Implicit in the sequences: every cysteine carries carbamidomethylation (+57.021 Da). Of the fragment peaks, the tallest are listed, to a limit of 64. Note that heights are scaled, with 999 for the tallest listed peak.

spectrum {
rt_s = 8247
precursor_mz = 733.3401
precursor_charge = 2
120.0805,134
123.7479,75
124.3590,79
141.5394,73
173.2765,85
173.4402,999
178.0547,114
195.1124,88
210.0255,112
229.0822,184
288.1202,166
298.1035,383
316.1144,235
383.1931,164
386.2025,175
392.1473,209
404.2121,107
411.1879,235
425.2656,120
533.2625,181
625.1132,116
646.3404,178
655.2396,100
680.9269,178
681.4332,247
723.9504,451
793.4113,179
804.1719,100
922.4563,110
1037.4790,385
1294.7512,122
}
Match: (+42.01)-ADSLDEFIEEQK (confidence 0.99)
Theoretical neutral mass: 1464.6620 Da
Precursor mass error: +2.5 ppm
Matched intensity: 47%
Backbone bonds with an ion: 8 of 11
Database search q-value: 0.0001
Neutral mass: 1464.666 Da
Annotation: y8 = 1037.48; b3-H2O = 298.10; b4-H2O = 411.19; b3 = 316.11; DEF internal = 392.15; b2 = 229.08; y4 = 533.26; y6 = 793.41; y5 = 646.34; y3-H2O = 386.20; a3 = 288.12; Imm-F = 120.08; y7 = 922.46; y3 = 404.21

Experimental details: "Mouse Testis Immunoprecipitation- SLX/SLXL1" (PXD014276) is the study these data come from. Taxonomy: Mus musculus. Sample conditions: material: testis lysate; treatment: SLX/SLXL1 antibody immunoprecipitation. Proteolysis was carried out with trypsin. Fragmentation was carried out by HCD.